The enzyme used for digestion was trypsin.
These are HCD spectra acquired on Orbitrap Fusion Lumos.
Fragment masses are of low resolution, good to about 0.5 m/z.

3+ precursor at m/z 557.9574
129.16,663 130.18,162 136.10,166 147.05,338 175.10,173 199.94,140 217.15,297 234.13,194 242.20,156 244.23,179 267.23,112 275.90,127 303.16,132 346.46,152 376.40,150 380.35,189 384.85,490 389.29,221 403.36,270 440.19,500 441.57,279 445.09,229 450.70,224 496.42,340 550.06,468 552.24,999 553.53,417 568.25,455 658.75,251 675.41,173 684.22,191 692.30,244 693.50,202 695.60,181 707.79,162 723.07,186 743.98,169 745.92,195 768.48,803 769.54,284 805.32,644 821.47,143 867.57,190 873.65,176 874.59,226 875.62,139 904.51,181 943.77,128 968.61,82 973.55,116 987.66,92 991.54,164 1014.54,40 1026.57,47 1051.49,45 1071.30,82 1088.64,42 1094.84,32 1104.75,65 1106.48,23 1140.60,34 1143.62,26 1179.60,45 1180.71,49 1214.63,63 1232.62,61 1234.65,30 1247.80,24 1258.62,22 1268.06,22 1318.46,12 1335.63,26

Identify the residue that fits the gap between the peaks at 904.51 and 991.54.
A residue mass of 87.03, that of serine (S), matches the observed gap of 87.03.

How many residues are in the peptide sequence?
13 amino acid residues.

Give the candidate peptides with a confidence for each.
QERDYLVSLQHQR
Conf.: near certain

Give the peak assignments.
175.10 y1, 303.16 y2, 440.19 y3, 568.25 y4, 768.48 y6, 384.85 y6++, 867.57 y7, 1143.62 y9, 1258.62 y10, 707.79 y11++, 692.30 b5, 805.32 b6, 403.36 b6++, 904.51 b7, 991.54 b8, 496.42 b8++, 1232.62 b10, 1214.63 b10-H2O, 552.24 prec-H2O+++, 136.10 Y immonium, 769.54 y6 isotope

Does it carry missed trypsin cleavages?
Yes: after R3 (1 in all).

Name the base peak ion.
Peak at m/z 552.24, assigned prec-H2O+++: the whole peptide after loss of water.

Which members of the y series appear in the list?
y1, y2, y3, y4, y6, y7, y9, y10 and y11.